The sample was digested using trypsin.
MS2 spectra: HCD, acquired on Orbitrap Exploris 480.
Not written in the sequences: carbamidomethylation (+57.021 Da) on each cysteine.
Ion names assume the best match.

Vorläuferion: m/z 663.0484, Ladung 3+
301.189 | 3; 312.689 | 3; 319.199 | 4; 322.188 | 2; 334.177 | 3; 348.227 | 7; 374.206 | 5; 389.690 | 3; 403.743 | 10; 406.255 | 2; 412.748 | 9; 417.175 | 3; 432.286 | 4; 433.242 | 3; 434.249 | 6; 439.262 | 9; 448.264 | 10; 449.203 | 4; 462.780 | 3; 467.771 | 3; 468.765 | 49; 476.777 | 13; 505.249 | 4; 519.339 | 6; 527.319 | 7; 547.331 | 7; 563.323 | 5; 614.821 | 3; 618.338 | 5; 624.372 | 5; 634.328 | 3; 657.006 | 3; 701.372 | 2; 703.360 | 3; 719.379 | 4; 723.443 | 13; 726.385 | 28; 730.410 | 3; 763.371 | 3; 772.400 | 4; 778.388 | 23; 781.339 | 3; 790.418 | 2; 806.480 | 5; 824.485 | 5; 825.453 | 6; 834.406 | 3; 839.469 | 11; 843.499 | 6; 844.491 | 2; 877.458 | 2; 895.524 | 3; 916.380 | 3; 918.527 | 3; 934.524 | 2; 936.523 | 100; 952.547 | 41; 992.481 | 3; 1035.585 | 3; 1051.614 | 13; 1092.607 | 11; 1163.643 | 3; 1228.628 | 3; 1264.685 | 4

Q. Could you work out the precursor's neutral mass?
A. 1986.123 Da, where the mass equals 3 times (m/z − 1.00728).

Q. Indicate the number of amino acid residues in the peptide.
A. 19 amino acid residues.

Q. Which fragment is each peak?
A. [(319.20, "y(3) +TAK"), (432.29, "y(4) +L"), (563.32, "y(5) +M"), (726.39, "y(6) +Y"), (839.47, "y(7) +L"), (936.52, "y(8) +P"), (468.77, "y(8)++"), (1035.59, "y(9) +V"), (1092.61, "y(10) +G"), (1163.64, "y(11) +A"), (1264.69, "y(12) +T"), (527.32, "b(5)"), (624.37, "b(6) +P"), (312.69, "b(6)++"), (723.44, "b(7) +V"), (824.49, "b(8) +T"), (412.75, "b(8)++"), (895.52, "b(9) +A"), (448.26, "b(9)++"), (952.55, "b(10) +G"), (476.78, "b(10)++"), (1051.61, "b(11) +V"), (301.19, "y(3)-H2O"), (806.48, "b(8)-H2O"), (403.74, "b(8)-H2O++"), (439.26, "b(9)-H2O++"), (467.77, "b(10)-H2O++"), (374.21, "internal PLY"), (505.25, "internal PLYM"), (719.38, "internal PLYMLT")]

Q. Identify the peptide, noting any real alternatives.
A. ILKGDPVTAGVPLYMLTAK
P(correct): 99%
Alternatives: none close
Probably mixed in: LGYDVPPFDFR [z=2] - y(2) 322.19, b(3) 334.18, b(4) 449.20, y(6) 778.39, y(7) 877.46, y(8) 992.48